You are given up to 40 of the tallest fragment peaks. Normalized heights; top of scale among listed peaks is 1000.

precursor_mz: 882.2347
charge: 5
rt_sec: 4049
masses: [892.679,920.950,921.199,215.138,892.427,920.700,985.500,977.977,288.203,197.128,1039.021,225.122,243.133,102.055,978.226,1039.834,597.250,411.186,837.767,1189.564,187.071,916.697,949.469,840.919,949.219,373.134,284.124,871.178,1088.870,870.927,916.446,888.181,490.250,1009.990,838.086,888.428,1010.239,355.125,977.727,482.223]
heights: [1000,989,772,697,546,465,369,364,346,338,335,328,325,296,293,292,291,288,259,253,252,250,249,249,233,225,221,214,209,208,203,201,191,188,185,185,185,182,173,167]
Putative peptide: ELEGADILSNTFYSNELHNPLQTVTRPTASEDRYQELR
Posterior probability: 0.60
Annotated peaks:
* 215.138 = a2
* 985.500 = y25^3
* 288.203 = y2
* 225.122 = b2-18
* 243.133 = b2
* 102.055 = a1
* 1039.834 = y26^3
* 597.250 = b6-18
* 411.186 = b4-18
* 837.767 = y21^3
* 1189.564 = y30^3
* 373.134 = internal-EGAD
* 1088.870 = y27^3
* 490.250 = y7^2
* 482.223 = b5-18

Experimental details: Organism of origin: Homo sapiens. Experimental condition: material: ejaculated spermatozoa. Enzyme: trypsin. Fragmentation type: HCD.